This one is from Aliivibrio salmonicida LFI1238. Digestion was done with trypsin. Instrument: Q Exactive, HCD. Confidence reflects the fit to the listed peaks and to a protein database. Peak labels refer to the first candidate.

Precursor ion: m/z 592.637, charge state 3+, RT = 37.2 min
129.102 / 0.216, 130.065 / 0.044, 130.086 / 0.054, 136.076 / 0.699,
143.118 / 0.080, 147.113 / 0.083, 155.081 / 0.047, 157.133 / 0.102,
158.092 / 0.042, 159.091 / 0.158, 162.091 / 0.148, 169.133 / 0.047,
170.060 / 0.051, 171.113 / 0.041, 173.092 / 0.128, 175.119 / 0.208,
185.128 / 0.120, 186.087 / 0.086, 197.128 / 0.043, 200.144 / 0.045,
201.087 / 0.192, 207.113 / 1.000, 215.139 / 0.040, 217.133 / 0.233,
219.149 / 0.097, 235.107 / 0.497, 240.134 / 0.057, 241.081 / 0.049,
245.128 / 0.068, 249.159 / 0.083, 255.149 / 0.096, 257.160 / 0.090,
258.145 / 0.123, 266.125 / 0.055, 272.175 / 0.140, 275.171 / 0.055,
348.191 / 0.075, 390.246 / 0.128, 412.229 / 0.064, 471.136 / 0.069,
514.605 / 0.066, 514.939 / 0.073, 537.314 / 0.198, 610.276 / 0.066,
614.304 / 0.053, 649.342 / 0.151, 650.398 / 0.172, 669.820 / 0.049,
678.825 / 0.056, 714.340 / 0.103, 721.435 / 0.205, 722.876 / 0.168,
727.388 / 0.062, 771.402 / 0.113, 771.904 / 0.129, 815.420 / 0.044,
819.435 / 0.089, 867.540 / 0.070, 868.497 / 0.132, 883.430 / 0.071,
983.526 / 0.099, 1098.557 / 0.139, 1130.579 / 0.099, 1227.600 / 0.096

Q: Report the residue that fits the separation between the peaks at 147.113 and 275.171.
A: The separation is 128.058, consistent with glutamine (Q) at residue mass 128.059.

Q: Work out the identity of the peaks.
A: {"y1+": 147.113, "y2+": 275.171, "y3+": 412.229, "y6+": 727.388, "y10++": 649.342, "y11++": 722.876, "y12++": 771.402, "y12+++": 514.605, "b2+": 235.107, "y1-H2O+": 129.102, "y1-NH3+": 130.086, "y2-H2O+": 257.160, "y2-NH3+": 258.145, "a2+": 207.113, "int. PFWDRL": 815.420, "immonium W": 159.091, "y12+++ iso1": 514.939, "y12++ iso1": 771.904}

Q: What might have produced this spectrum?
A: FSPFWDRLPAFHQK
P(correct): 99%